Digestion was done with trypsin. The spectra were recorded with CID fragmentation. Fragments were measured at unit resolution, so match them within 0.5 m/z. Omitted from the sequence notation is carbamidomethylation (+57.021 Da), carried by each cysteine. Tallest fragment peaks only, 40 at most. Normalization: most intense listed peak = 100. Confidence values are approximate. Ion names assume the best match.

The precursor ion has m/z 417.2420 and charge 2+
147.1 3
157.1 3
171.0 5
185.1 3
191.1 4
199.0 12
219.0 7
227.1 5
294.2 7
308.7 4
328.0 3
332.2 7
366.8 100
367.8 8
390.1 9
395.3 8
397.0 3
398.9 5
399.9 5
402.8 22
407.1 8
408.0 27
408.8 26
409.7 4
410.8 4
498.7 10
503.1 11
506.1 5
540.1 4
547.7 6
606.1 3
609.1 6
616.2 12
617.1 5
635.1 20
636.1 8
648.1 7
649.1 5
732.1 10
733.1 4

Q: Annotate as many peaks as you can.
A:
y1+ +K	147.1
y2+ +F	294.2
y3+ +L	407.1
y4+ +V	506.1
y5+ +E	635.1
y6+ +P	732.1
y6++	366.8
b2+ +TP	199.0
b3+ +E	328.0
b5+ +VL	540.1
y3-NH3+	390.1
a2+	171.0
parent-H2O++	408.0
y5+ isotope	636.1
y6+ isotope	733.1

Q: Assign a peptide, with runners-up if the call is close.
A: TPEVLFK
Confidence: 99%